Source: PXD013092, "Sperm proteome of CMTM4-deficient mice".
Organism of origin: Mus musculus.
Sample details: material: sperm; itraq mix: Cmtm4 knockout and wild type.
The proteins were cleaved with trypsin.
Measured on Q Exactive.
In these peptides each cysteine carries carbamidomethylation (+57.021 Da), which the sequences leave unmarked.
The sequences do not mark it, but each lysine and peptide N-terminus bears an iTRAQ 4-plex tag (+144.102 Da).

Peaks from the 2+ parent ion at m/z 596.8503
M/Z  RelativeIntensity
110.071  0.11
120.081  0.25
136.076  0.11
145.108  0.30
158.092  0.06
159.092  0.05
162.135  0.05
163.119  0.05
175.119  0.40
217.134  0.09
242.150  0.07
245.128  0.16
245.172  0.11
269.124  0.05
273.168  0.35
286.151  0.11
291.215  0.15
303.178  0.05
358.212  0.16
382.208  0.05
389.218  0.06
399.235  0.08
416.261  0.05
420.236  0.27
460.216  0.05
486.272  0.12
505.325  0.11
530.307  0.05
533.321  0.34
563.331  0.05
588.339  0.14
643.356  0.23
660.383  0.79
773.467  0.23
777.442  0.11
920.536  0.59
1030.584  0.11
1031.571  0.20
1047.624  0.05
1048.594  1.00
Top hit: QFLPFLQR 0.99
Calculated mass: 1191.6886 Da; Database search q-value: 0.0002
Ions assigned: Imm-F at 120.08, cleaved tag at 145.11, y1-NH3+ at 158.09, y1+ at 175.12, internal-PF-CO at 217.13, internal-LQ at 242.15, internal-PF at 245.13, a1+ at 245.17, b1+ at 273.17, y2-NH3+ at 286.15, y2+ at 303.18, internal-FLP at 358.21, internal-FLQ at 389.22, y3-NH3+ at 399.24, y3+ at 416.26, b2+ at 420.24, internal-PFLQ at 486.27, a3+ at 505.33, b3+ at 533.32, y4+ at 563.33, precursor-NH3++ at 588.34, y5-NH3+ at 643.36, y5+ at 660.38, y6+ at 773.47, b5+ at 777.44, y7+ at 920.54